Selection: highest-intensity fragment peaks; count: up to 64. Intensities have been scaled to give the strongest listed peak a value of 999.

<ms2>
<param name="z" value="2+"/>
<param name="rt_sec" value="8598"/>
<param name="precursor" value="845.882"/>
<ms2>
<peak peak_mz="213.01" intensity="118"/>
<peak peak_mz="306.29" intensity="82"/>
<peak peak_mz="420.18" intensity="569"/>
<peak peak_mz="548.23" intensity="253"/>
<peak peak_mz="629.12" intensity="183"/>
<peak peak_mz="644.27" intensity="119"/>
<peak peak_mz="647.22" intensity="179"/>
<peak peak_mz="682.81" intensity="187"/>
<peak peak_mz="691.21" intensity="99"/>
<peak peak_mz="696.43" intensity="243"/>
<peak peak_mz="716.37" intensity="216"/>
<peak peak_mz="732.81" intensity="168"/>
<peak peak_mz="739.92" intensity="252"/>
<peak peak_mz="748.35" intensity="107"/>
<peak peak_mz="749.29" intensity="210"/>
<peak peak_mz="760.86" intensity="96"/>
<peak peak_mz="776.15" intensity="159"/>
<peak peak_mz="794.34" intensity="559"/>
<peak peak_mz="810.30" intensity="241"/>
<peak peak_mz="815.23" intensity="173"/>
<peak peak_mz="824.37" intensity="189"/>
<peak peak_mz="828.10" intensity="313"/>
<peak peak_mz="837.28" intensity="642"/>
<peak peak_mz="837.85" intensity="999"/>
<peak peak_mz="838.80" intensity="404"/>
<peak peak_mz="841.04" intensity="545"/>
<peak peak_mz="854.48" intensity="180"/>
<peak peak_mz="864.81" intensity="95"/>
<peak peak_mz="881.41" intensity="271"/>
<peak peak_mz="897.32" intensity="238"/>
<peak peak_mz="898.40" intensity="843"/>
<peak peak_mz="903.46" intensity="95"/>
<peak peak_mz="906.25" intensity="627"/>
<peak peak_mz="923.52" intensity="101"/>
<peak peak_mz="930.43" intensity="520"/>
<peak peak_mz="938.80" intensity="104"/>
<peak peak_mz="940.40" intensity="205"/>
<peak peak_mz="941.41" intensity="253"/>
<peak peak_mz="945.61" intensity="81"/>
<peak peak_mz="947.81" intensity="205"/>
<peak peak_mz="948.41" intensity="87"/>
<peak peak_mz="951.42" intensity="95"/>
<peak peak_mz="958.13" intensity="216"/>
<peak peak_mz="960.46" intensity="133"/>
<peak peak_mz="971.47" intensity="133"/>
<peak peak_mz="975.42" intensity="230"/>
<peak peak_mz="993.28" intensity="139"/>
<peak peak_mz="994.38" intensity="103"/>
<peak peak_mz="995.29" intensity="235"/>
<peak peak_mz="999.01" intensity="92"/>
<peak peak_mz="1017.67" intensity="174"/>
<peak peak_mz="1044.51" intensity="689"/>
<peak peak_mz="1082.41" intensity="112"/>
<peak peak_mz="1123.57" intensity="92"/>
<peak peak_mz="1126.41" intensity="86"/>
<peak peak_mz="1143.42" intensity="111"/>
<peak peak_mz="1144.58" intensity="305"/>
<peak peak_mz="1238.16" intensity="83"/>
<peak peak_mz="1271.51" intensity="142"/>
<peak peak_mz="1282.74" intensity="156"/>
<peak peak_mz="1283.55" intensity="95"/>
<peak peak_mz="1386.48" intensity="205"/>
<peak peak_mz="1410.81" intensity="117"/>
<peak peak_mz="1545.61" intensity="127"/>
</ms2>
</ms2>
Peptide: ATMDEVFSDFQNMR - 99%
Elemental formula: C71H107N19O25S2; Theoretical neutral mass: 1689.7127 Da; Intensity explained: 33%; Cleavages seen: 5 of 13; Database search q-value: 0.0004; Organism: Desulfococcus multivorans; Order taken from the database: A1-V6, D9-Q11, M13-R14
Interpreted peaks: 306.29 (y2+), 420.18 (y3+), 548.23 (b5+ or y4+), 647.22 (b6+), 794.34 (b7+), 810.30 (y6+), 837.28 (precursor-H2O++), 837.85 (precursor-NH3++), 881.41 (b8+), 897.32 (y7+), 1044.51 (y8+), 1143.42 (b10+ or y9+), 1271.51 (b11+)

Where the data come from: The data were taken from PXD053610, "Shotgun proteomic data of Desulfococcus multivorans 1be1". Taxon: Desulfococcus multivorans DSM 2059. Peptides were generated by digestion with trypsin. Instrument = Bruker Daltonics amaZon series. Low-resolution MS/MS; allow 0.5 m/z on fragment masses.